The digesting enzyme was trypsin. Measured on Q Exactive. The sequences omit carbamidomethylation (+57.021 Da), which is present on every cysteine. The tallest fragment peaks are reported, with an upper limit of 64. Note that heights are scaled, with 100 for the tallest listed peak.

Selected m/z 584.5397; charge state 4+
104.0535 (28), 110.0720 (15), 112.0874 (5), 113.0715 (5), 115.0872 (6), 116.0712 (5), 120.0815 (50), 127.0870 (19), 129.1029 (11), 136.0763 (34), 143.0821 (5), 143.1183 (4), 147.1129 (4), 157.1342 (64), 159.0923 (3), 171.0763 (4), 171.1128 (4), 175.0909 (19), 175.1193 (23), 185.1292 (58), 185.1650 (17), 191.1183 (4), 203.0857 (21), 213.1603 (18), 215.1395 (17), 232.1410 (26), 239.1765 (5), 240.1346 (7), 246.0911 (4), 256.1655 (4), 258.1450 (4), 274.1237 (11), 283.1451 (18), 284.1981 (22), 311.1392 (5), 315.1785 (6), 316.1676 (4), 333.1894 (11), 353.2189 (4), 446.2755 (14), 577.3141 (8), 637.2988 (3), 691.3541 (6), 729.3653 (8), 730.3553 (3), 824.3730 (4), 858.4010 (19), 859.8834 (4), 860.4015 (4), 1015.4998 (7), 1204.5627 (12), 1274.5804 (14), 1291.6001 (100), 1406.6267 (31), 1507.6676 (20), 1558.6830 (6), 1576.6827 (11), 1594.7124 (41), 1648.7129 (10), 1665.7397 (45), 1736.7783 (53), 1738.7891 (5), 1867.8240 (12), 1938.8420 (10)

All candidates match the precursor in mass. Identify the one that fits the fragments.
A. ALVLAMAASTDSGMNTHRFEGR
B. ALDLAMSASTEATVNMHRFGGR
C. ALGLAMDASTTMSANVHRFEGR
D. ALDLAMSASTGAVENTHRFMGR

A

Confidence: 0.99
Annotation: imm(M) at 104.0535, imm(H) at 110.0720, imm(R-NH3) at 112.0874, internal AA-CO at 115.0872, imm(F) at 120.0815, internal AA at 143.0821, a2 at 157.1342, internal AM-CO at 175.0909, y1 at 175.1193, b2 at 185.1292, internal LV-CO at 185.1650, internal AM at 203.0857, internal LV at 213.1603, y2 at 232.1410, internal MN at 246.0911, internal AMA at 274.1237, b3 at 284.1981, internal LAM at 316.1676, y11-H2O++ at 637.2988, y15-H2O++ at 824.3730, y16-H2O++ at 859.8834, y10 at 1204.5627, y11-NH3 at 1274.5804, y11 at 1291.6001, y12 at 1406.6267, y13 at 1507.6676, y14-H2O at 1576.6827, y14 at 1594.7124, y15-NH3 at 1648.7129, y15 at 1665.7397, y16 at 1736.7783, y17 at 1867.8240, y18 at 1938.8420